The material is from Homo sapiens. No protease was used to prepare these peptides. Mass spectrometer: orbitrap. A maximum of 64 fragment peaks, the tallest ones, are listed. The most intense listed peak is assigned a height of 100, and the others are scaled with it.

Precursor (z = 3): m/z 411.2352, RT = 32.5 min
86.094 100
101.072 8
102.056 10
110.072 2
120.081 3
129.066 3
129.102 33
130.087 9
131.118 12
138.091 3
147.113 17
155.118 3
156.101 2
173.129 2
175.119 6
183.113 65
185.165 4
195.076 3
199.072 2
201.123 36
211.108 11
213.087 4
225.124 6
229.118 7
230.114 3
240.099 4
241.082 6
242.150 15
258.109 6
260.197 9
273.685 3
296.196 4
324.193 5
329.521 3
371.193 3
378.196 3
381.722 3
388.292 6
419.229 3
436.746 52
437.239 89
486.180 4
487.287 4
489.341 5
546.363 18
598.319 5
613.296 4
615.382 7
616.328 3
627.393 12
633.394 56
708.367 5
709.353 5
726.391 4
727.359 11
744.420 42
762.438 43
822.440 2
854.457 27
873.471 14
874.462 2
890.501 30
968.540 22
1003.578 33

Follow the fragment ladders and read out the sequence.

The precursor ion at m/z 411.2352 carries charge 3+, so its neutral mass is 1230.684 Da.

The y ladder begins at 19.018 (water plus a proton) and is read from the C-terminus:
y1 147.113: +128.095 = K
y2 260.197: +113.084 = L/I
y3 388.292: +128.095 = K
y4 489.341: +101.049 = T
y5 546.363: +57.022 = G
y6 633.394: +87.031 = S
y7 762.438: +129.044 = E
y8 890.501: +128.063 = Q
y9 1003.578: +113.077 = L/I
Interval from the last y ion to the full peptide (MH+): 228.11 = a gap (could be D + L/I, or E + V, or M + P, in either order)

That gives [gap 228.11]LQESGTKLK; these steps do not settle the rest. Each L may be isoleucine.

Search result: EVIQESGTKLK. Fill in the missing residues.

228.11 Da is EV, whose residues add up to 228.111.
Total: 1230.682 Da calculated, 1230.684 Da from the precursor.

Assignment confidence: almost certain
Ions assigned: 101.072 -> immonium Q | 102.056 -> a1 | 129.102 -> y1-H2O | 130.087 -> y1-NH3 | 147.113 -> y1 | 201.123 -> a2 | 211.108 -> b2-H2O | 229.118 -> b2 | 230.114 -> QE-CO internal | 240.099 -> QE-H2O internal | 242.150 -> IQ internal | 258.109 -> QE internal | 260.197 -> y2 | 273.685 -> y5++ | 324.193 -> b3-H2O | 371.193 -> IQE internal | 381.722 -> y7++ | 388.292 -> y3 | 436.746 -> y8-H2O++ | 437.239 -> y8-NH3++ | 489.341 -> y4 | 546.363 -> y5 | 615.382 -> y6-H2O | 633.394 -> y6 | 744.420 -> y7-H2O | 762.438 -> y7 | 873.471 -> y8-NH3 | 890.501 -> y8 | 1003.578 -> y9